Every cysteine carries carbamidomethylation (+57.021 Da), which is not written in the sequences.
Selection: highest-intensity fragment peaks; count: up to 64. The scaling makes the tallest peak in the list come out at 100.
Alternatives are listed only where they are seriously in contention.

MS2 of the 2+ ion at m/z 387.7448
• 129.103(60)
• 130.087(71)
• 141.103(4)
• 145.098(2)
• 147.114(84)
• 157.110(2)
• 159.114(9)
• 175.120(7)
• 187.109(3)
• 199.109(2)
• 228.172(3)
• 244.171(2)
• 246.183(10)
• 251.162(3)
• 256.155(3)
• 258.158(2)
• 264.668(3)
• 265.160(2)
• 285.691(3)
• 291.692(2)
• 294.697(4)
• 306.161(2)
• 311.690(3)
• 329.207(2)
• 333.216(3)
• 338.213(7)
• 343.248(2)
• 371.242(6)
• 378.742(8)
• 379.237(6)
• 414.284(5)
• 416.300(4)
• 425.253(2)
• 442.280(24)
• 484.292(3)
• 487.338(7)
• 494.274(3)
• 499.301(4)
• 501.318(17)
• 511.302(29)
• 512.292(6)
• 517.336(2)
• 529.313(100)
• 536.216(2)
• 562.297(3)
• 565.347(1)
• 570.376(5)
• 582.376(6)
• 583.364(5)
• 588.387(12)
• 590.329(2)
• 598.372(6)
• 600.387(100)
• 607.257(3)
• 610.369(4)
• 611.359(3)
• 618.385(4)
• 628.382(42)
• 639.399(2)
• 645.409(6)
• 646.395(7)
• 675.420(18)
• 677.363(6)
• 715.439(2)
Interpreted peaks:
- y1, 147.114
- y2, 246.183
- y3, 333.216
- y5, 517.336
- y6, 618.385
- b2, 258.158
- b3, 371.242
- b4, 442.280
- b5, 529.313
- b5²⁺, 265.160
- b6, 628.382
- y1-H2O, 129.103
- y1-NH3, 130.087
- y2-H2O, 228.172
- b4-NH3, 425.253
- b5-H2O, 511.302
- b5-NH3, 512.292
- b5-H2O²⁺, 256.155
- b6-H2O, 610.369
- b6-NH3, 611.359
- a3, 343.248
- a4, 414.284
- a5, 501.318
- a6, 600.387
- precursor-H2O²⁺, 378.742
- precursor-NH3²⁺, 379.237
- internal SV-CO, 159.114
- internal SV, 187.109
Candidate: RTIASVK (90%) or RTLASVK (10%)
The I/L forms fit the peaks equally well.
Modified residues: none
Elemental formula: C33H63N11O10
Calculated mass: 773.4759 Da
Error: -1.1 ppm
Cleavages seen: 6 of 6
Protein: Coatomer subunit alpha (LOC113495443, A0A7E5VNQ1)
Residues the ladder does not order: none

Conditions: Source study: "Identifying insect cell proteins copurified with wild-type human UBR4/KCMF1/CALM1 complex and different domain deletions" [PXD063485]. The sample derives from Trichoplusia ni. Recorded for this sample: strain: High Five cells; material: purified recombinant human UBR4/KCMF1/CALM1 complex with copurified insect proteins; extract: HisTrap affinity and size-exclusion purification. Proteins were subjected to digestion with trypsin. Instrument: Orbitrap Exploris 480 (fragmentation by HCD).